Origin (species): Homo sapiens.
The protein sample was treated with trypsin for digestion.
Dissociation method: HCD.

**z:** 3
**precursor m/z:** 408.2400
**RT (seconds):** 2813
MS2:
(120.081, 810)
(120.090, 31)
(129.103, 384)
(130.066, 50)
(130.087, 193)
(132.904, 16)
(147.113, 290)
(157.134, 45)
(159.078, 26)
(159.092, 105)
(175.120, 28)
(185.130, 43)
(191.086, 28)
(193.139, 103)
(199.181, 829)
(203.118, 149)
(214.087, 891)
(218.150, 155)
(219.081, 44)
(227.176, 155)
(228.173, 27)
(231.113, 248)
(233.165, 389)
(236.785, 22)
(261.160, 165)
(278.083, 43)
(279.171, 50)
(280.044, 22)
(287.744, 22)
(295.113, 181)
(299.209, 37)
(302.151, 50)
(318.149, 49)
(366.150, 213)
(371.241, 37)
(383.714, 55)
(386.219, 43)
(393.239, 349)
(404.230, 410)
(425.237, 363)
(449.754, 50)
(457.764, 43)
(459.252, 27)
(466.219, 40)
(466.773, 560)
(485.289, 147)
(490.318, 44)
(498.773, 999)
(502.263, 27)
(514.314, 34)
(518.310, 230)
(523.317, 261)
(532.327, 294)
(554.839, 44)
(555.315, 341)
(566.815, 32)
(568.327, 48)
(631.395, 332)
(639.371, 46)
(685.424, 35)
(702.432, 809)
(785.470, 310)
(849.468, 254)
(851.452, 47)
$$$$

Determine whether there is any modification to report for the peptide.
Yes, oxidation on M4.

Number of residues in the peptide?
Residue count: 10.

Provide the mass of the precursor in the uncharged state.
1221.698 Da, i.e. (m/z − 1.00728) × 3.

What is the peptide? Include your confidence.
LLFM[+15.9949]AVKWAK (confidence 99%)

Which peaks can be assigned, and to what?
120.081,imm F
129.103,y1-H2O
130.087,y1-NH3
147.113,y1
159.092,imm W
191.086,M[+15.9949]A-CO internal
199.181,a2
218.150,y2
219.081,M[+15.9949]A internal
227.176,b2
228.173,VK internal
233.165,LF-CO internal
261.160,LF internal
295.113,FM[+15.9949] internal
299.209,AVK internal
318.149,M[+15.9949]AV internal
366.150,FM[+15.9949]A internal
386.219,y3-H2O
393.239,y7-CH4SO++
404.230,y3
425.237,y7++
466.773,y8-CH4SO++
485.289,AVKW internal
498.773,y8++
514.314,y4-H2O
523.317,y9-CH4SO++
532.327,y4
555.315,y9++
631.395,y5
702.432,y6
785.470,y7-CH4SO
849.468,y7

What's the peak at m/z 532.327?
mz=532.327; ion=y4; description=the last 4 residues (KWAK), charge 1+

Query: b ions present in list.
b2.

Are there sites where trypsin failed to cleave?
1 missed, following K7.